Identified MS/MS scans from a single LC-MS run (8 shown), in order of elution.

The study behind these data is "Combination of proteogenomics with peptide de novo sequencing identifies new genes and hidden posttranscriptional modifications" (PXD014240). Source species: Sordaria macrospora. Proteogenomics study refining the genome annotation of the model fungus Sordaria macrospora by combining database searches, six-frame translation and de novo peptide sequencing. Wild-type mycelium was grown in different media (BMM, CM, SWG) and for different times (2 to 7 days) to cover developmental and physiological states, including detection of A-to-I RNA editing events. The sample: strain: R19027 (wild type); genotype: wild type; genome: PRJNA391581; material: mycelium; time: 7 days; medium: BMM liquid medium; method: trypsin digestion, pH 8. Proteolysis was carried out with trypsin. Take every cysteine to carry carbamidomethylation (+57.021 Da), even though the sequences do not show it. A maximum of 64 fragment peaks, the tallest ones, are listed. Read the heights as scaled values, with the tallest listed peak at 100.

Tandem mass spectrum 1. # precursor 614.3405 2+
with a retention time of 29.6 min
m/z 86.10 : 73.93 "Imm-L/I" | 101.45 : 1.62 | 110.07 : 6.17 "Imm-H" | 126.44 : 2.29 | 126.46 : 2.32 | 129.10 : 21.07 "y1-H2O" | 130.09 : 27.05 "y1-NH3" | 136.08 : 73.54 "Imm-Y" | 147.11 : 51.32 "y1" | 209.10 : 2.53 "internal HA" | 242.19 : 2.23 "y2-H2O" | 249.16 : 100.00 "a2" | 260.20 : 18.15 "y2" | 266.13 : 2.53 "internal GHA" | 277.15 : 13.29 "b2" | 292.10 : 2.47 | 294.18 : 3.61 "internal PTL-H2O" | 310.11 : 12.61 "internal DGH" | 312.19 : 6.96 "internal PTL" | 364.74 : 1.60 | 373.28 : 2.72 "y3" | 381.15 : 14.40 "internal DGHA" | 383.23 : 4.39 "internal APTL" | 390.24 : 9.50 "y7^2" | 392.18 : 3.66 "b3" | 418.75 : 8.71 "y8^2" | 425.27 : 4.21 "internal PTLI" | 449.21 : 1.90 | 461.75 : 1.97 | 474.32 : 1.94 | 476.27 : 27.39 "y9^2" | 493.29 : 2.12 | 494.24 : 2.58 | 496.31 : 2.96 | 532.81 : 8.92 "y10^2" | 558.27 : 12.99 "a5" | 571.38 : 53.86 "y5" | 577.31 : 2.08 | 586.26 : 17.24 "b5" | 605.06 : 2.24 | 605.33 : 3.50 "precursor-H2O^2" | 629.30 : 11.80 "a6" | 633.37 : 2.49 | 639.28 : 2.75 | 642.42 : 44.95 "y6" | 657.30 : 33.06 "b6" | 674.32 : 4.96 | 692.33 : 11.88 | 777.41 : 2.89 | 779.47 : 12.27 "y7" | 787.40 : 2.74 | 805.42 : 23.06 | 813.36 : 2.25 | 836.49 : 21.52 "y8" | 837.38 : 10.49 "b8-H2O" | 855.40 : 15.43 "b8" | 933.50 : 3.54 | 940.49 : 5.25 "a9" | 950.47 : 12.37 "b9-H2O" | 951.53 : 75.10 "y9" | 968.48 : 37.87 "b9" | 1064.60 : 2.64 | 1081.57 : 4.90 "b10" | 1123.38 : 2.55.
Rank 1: YIDGHAPTLIK (0.99)

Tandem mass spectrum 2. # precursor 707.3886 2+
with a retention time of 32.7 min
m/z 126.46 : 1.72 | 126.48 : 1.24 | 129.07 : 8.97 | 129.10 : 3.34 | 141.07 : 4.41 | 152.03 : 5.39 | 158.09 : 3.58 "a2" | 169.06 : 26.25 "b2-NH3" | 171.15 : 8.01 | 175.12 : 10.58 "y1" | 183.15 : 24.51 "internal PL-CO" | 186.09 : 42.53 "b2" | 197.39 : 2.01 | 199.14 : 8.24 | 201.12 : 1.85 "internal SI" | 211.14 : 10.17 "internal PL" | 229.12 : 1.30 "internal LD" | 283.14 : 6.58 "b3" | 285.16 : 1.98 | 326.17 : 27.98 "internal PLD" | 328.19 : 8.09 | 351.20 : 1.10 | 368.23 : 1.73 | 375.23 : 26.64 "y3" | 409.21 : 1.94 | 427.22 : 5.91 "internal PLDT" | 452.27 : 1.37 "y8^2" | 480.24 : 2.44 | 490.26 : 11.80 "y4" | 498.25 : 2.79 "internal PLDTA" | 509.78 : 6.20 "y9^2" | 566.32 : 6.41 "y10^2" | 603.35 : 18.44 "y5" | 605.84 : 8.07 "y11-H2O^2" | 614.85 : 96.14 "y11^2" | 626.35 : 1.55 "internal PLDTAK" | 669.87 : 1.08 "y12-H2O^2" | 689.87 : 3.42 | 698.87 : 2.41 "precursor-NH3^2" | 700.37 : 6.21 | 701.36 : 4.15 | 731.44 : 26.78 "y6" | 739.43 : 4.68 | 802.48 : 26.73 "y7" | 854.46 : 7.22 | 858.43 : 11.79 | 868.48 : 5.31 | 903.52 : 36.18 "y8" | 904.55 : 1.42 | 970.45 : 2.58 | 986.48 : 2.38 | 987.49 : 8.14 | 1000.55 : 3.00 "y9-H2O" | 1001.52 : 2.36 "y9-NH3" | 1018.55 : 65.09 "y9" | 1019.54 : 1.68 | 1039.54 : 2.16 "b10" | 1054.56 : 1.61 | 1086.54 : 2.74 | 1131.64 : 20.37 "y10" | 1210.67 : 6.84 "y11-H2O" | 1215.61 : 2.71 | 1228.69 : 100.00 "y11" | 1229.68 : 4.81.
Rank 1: GQPLDTAKIDSIR (0.99)

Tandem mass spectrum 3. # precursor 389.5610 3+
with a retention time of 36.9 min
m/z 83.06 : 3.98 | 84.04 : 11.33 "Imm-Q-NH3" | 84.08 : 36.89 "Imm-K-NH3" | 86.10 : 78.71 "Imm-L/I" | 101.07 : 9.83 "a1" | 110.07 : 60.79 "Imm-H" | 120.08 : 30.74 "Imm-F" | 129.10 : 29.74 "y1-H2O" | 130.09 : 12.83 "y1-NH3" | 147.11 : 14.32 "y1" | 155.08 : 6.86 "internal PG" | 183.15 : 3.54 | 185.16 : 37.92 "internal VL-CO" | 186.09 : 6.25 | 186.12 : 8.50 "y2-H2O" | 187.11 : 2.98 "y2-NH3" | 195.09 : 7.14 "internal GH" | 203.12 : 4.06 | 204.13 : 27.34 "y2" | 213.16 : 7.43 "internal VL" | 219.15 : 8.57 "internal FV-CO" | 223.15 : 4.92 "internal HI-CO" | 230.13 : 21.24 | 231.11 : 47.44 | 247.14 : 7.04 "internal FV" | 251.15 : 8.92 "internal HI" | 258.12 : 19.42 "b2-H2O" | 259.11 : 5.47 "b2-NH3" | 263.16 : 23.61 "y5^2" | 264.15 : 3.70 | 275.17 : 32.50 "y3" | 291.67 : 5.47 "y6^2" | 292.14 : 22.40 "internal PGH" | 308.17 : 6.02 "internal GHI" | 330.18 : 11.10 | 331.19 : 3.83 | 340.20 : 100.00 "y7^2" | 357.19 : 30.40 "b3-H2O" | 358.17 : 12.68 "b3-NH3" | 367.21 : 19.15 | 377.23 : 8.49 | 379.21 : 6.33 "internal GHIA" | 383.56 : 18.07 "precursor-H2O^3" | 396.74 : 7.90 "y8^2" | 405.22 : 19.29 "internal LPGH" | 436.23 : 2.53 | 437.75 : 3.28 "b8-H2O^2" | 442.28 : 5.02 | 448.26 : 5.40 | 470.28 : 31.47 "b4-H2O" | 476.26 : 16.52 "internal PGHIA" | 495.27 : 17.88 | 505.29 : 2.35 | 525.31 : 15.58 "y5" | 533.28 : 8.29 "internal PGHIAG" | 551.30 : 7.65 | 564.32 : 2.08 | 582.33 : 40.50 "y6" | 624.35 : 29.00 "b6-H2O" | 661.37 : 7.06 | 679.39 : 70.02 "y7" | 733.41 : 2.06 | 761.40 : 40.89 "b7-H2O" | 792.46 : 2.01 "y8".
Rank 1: QFVLPGHIAGK (0.99)

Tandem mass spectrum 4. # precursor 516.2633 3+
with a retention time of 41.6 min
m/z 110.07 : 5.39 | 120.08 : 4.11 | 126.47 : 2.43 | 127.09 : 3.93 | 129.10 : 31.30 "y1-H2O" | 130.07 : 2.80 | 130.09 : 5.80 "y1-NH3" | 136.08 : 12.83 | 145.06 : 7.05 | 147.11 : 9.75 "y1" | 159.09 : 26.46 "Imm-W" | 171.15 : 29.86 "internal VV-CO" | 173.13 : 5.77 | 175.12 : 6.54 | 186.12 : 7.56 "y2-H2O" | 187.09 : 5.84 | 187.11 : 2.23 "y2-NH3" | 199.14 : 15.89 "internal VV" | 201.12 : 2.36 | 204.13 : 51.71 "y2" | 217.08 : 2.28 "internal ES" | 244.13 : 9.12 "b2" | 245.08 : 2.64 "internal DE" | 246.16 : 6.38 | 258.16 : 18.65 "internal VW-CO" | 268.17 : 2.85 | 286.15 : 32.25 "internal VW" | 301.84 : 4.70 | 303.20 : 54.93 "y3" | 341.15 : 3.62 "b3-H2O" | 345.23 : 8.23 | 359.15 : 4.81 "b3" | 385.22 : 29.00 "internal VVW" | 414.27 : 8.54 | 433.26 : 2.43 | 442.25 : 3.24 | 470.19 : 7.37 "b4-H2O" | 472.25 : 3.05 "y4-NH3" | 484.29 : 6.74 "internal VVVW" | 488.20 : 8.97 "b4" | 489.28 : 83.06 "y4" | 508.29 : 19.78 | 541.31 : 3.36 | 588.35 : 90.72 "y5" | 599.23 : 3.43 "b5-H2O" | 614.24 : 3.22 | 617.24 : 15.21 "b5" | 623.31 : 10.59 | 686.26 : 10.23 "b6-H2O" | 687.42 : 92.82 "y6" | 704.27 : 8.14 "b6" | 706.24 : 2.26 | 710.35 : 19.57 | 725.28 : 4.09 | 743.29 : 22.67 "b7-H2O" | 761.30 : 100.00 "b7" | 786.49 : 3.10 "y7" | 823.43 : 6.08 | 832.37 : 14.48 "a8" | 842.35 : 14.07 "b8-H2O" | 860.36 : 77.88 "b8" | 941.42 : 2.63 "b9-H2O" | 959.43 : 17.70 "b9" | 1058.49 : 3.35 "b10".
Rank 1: KDDEESGVVVWVGK (0.99)
Probably co-isolated: SGDEM[Oxidation]TSLSDYVAR [z=3] - b2 145.06, y1 175.12, y2 246.16, y3 345.23, y4 508.29, y5 623.31, y6 710.35, y7 823.43

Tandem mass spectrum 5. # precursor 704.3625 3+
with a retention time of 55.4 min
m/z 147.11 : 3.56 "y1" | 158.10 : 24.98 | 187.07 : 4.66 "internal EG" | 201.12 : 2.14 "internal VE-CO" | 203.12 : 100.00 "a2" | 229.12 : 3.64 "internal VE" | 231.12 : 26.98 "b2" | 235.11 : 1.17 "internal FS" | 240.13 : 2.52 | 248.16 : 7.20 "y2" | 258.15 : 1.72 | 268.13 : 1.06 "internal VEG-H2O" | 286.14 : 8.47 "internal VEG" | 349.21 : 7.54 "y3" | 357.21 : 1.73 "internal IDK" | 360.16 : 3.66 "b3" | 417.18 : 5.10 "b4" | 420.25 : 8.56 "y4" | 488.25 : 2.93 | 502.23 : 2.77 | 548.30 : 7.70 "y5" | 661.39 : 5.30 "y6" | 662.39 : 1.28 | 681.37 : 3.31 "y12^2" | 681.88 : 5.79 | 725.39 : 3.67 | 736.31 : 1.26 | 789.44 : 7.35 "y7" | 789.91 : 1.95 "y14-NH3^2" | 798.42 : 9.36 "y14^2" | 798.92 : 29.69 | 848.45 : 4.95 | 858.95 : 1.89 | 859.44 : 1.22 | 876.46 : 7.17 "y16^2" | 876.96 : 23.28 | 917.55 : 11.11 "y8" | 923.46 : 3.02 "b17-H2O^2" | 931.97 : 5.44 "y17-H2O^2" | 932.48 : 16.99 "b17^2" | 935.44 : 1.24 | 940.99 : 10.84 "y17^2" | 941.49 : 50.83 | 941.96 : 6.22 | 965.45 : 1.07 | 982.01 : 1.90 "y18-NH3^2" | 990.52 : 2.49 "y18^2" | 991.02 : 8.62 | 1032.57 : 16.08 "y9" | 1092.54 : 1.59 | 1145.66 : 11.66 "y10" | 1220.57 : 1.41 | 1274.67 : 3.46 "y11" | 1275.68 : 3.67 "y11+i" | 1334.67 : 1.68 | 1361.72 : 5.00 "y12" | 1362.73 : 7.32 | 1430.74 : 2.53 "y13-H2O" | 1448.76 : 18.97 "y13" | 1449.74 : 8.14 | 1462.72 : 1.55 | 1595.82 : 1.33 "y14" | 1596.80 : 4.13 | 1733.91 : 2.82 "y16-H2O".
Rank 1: MVEGVFSSEIDKQIQATTK (0.99)

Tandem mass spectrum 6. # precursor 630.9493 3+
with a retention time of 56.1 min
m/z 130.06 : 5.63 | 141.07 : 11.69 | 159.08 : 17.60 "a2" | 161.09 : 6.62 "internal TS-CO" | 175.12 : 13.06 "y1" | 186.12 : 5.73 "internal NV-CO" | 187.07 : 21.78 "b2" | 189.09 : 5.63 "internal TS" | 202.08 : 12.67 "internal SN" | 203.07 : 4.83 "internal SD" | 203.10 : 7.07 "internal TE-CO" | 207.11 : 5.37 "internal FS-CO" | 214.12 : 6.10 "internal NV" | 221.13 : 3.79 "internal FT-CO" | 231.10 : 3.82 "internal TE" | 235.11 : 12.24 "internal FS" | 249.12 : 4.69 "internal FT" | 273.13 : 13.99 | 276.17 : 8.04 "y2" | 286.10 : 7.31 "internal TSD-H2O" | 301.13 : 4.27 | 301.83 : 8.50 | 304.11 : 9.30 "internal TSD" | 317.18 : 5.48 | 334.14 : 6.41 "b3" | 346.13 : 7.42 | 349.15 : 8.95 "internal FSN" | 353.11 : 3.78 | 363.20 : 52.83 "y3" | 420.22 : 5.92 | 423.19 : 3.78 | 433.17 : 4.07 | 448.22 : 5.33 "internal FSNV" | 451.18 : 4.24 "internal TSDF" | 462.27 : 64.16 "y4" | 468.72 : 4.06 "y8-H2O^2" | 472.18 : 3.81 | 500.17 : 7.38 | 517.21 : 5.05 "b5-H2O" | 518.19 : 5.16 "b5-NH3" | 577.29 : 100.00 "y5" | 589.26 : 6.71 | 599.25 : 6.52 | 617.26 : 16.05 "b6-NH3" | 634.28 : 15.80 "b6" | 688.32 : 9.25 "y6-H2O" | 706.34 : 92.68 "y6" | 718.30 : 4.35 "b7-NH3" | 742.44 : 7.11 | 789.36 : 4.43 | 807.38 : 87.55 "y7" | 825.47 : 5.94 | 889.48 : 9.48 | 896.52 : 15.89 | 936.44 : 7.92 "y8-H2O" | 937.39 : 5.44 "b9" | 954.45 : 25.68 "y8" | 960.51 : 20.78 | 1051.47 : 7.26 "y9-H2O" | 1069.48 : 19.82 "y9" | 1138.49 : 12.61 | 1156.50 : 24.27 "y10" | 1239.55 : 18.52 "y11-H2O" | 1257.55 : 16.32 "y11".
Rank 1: GEFSNVTSDFTEDVSTR (0.99)

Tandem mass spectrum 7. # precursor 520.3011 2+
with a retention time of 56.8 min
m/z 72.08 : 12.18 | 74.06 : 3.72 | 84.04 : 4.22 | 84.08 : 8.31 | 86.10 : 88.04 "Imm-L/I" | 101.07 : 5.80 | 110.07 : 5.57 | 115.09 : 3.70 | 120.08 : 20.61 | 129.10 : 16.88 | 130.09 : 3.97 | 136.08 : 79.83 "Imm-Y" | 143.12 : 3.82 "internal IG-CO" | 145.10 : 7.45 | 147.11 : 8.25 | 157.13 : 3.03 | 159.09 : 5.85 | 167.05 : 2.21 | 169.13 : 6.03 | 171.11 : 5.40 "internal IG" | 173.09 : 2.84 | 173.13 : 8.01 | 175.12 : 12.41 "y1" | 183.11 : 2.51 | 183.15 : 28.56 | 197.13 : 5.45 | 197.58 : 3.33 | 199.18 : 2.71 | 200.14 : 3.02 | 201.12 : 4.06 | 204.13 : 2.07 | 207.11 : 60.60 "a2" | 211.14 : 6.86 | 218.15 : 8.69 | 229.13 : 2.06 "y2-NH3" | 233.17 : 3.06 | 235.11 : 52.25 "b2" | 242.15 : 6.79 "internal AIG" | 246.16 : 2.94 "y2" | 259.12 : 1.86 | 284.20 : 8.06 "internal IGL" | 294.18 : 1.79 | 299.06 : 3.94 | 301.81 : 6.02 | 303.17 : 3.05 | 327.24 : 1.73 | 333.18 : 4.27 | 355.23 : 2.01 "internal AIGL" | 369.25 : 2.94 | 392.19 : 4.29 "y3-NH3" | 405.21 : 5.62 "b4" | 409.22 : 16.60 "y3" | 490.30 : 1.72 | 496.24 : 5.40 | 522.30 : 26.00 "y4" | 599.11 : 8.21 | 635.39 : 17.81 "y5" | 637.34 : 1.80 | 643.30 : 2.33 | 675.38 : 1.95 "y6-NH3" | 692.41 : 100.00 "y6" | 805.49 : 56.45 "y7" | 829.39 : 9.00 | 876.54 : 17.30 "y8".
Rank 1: YAIGLLYAR (0.99)

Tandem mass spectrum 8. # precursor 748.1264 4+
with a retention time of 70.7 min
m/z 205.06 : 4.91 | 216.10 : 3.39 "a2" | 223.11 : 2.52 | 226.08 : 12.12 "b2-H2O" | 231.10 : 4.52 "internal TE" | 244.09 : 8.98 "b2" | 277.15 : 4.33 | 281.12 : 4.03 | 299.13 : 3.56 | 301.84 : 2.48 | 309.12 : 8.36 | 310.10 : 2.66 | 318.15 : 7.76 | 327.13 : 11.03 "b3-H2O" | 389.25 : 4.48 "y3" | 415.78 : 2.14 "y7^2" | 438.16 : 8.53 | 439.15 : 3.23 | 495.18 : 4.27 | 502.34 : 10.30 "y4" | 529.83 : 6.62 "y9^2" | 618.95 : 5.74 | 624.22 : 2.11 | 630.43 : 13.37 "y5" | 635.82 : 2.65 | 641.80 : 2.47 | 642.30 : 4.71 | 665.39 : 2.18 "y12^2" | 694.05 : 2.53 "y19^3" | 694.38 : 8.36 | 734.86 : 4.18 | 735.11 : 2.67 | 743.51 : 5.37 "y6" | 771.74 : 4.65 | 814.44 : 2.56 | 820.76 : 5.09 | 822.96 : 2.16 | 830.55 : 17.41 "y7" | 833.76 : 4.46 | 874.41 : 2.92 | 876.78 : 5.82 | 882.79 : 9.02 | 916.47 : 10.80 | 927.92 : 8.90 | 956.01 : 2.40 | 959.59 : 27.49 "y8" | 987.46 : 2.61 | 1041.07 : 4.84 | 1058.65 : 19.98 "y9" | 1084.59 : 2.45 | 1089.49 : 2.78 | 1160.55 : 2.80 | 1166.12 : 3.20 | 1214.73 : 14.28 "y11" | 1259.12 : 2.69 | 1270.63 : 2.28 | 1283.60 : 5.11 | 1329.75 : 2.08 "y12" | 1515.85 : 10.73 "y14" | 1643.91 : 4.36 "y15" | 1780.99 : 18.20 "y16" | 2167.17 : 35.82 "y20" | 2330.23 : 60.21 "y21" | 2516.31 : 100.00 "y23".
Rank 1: ENTEGEYSGLEHQSVDGVVESLKIITR (0.99)